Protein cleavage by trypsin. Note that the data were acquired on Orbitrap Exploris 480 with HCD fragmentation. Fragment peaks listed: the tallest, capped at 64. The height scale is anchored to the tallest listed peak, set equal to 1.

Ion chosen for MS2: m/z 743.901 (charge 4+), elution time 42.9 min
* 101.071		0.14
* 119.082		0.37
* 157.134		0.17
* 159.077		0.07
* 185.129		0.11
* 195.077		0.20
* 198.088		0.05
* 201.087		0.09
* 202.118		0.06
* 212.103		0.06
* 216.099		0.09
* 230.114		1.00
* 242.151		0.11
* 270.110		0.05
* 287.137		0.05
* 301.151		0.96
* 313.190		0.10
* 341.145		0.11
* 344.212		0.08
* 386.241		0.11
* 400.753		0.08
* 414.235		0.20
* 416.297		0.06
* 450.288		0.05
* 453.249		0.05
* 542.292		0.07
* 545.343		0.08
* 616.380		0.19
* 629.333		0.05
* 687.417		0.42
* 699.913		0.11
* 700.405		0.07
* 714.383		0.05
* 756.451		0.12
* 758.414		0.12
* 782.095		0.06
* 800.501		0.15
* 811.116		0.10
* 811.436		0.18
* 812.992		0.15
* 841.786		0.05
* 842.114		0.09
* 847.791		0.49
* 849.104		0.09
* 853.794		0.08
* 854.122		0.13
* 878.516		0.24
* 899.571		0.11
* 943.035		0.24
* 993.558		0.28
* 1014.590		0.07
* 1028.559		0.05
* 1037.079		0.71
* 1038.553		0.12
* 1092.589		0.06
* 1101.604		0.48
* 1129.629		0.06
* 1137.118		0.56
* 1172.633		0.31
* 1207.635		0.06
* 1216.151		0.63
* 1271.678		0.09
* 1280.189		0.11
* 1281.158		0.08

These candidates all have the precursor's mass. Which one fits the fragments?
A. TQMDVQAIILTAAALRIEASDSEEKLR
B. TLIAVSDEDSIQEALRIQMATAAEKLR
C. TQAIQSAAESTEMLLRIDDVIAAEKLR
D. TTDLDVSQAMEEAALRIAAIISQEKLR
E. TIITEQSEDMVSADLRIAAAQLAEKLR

C, namely TQAIQSAAESTEMLLRIDDVIAAEKLR. Per candidate, the matched b and y ions number 3 for A, 7 for B, 31 for C, 3 for D and 3 for E.

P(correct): 99%
Matched peaks:
- imm(Q), 101.071
- internal AI-CO, 157.134
- internal SA, 159.077
- internal AI, 185.129
- internal QS-H2O, 198.088
- internal AE, 201.087
- a2, 202.118
- b2-H2O, 212.103
- internal QS, 216.099
- b2, 230.114
- internal IQ, 242.151
- internal QSA, 287.137
- b3, 301.151
- internal QAI, 313.190
- y6(2+), 344.212
- a4, 386.241
- y7(2+), 400.753
- b4, 414.235
- y3, 416.297
- y8(2+), 450.288
- b5, 542.292
- y4, 545.343
- y5, 616.380
- b6, 629.333
- y6, 687.417
- y12(2+), 699.913
- y13(2+), 756.451
- y20(3+), 758.414
- y21(3+), 782.095
- y7, 800.501
- y14(2+), 812.992
- y23(3+), 853.794
- y23(3+) 13C, 854.122
- y15(2+), 878.516
- y8, 899.571
- y16(2+), 943.035
- y17(2+), 993.558
- y9, 1014.590
- y18-NH3(2+), 1028.559
- y18(2+), 1037.079
- y19-H2O(2+), 1092.589
- y19(2+), 1101.604
- y10, 1129.629
- y20(2+), 1137.118
- y21(2+), 1172.633
- y22-NH3(2+), 1207.635
- y22(2+), 1216.151
- y23-NH3(2+), 1271.678
- y23(2+), 1280.189